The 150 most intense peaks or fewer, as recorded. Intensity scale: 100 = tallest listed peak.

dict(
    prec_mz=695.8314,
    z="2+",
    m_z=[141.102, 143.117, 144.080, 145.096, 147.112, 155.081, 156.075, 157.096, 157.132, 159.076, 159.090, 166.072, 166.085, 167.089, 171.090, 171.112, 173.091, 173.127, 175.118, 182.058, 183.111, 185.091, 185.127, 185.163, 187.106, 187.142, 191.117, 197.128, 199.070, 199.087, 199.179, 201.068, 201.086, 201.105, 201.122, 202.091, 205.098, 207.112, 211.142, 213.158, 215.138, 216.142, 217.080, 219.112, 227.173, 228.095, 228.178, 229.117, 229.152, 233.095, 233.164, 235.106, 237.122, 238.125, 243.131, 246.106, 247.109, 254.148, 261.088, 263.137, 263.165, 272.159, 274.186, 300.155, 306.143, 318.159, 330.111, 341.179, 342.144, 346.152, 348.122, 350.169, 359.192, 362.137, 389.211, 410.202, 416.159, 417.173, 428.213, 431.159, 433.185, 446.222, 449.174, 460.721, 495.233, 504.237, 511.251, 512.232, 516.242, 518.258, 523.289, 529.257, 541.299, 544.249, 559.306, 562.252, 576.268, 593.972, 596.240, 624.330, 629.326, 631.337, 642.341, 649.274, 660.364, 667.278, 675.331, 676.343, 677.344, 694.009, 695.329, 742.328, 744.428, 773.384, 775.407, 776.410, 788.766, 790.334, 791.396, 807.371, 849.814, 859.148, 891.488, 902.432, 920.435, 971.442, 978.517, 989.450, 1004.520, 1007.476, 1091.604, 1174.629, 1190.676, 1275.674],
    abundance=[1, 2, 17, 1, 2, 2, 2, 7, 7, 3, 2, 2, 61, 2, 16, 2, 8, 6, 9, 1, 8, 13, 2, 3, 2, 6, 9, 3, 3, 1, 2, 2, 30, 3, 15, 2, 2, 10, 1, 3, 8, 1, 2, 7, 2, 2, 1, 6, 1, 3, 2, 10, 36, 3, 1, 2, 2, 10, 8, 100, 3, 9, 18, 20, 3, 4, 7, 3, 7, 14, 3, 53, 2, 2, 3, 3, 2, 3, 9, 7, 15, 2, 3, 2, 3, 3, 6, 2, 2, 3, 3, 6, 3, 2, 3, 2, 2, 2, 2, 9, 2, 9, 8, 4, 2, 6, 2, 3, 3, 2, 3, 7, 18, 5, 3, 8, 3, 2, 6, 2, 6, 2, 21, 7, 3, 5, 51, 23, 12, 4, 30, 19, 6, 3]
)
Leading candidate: LSASSLTMESFAF, probability 99%
Modified residues: none; Mass error: -0.3 ppm; Matched intensity: 25%; Backbone bonds with an ion: 11 of 12; Protein: Heterogeneous nuclear ribonucleoprotein U (HNRNPU, Q00839); Residues: 306-318; Organism: Homo sapiens; Residues the ladder does not order: L1-S2
Labelled peaks: 166.085 (y1+); 167.089 (y1+ isotope); 173.127 (a2+); 183.111 (b2-H2O+); 201.122 (b2+); 219.112 (y2-H2O+); 228.095 (internal-SAS-H2O); 237.122 (y2+); 238.125 (y2+ isotope); 246.106 (internal-SAS); 254.148 (b3-H2O+); 272.159 (b3+); 306.143 (internal-SFA); 330.111 (internal-MES-H2O); 341.179 (b4-H2O+); 348.122 (internal-MES); 359.192 (b4+); 362.137 (internal-TME); 428.213 (b5-H2O+); 446.222 (b5+); 541.299 (b6-H2O+); 559.306 (b6+); 642.341 (b7-H2O+); 660.364 (b7+); 773.384 (b8-H2O+); 791.396 (b8+); 902.432 (b9-H2O+); 920.435 (b9+); 989.450 (b10-H2O+); 1007.476 (b10+)

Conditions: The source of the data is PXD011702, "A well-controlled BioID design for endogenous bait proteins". Sample: Homo sapiens. The sample: strain: HCT116; material: cells; treatment: doxorubicin and biotin; dose: doxorubicin 1 µM; biotin 50 µM; time: 24 h; medium: McCoy's 5A with dialyzed FBS; extract: streptavidin enrichment of biotinylated proteins. The enzyme used for digestion was trypsin. Note that the instrument was Q Exactive. These are deconvoluted peaks, so an ion of higher charge, the precursor included, can appear at its 1+ m/z.